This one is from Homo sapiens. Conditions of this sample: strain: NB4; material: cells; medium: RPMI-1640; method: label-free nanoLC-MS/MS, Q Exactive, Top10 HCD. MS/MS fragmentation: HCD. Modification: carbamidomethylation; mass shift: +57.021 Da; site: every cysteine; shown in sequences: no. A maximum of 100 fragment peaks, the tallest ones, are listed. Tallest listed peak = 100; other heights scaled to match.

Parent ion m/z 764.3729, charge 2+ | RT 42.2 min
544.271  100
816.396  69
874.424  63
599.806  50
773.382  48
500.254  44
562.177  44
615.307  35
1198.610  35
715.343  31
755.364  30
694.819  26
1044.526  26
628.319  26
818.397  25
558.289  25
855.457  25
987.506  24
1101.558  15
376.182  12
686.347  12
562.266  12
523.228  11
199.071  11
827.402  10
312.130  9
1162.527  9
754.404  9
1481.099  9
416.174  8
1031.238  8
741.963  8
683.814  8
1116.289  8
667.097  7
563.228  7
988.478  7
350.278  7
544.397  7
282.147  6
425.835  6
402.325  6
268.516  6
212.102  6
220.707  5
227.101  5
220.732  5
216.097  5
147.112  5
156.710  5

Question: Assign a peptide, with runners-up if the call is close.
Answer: AGSGGPGGLTSAAPAGGDK (prob. 0.99)

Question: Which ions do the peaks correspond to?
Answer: 147.112 y1 | 212.102 int(GGP) | 216.097 b3 | 312.130 b5-18 | 376.182 y4 | 523.228 b8-18 | 544.271 y6 | 599.806 y14^2 | 615.307 y7 | 628.319 y15^2 | 686.347 y8 | 755.364 b10 | 773.382 y9 | 874.424 y10 | 987.506 y11 | 1044.526 y12 | 1101.558 y13 | 1198.610 y14

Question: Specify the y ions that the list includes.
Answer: y1, y4, y6, y7, y8, y9, y10, y11, y12, y13, y14 and y15.